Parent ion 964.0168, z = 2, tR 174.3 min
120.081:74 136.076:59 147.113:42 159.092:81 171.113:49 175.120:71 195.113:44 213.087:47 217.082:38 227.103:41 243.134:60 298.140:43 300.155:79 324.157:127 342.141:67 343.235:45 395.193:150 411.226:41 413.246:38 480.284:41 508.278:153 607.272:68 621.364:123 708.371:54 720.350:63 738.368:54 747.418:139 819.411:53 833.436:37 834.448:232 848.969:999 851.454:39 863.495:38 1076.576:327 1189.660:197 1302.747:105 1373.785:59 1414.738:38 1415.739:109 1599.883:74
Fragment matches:
mz,ion
175.120,y1 +R
747.418,y6
834.448,y7 +S
1076.576,y9 +LE
1189.660,y10 +I
1302.747,y11 +L
1373.785,y12 +A
1599.883,y14 +PE
848.969,y15^2 +P
738.368,b7
851.454,b8 +I
213.087,b2-H2O
607.272,b6-H2O
833.436,b8-H2O
300.155,a3
195.113,PP internal
217.082,ES internal
227.103,PE internal
243.134,LE internal
298.140,PEA internal
324.157,PPE internal
395.193,PPEA internal
411.226,PEAL internal
508.278,PPEAL internal
621.364,PPEALI internal
120.081,imm F
Call: ETPPEALILESPFTNIR
Estimated probability: 99%
Modifications: none
Explained intensity: 81%
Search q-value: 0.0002
Neutral mass: 1926.019 Da

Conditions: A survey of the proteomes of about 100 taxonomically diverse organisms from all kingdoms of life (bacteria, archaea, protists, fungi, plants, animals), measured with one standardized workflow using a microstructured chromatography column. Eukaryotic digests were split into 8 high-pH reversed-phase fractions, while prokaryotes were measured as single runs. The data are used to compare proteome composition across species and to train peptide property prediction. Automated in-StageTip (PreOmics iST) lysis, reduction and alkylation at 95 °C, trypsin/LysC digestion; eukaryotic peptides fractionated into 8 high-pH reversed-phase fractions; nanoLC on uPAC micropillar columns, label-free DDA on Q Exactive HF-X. Digestion protease: trypsin. Fragmented using HCD.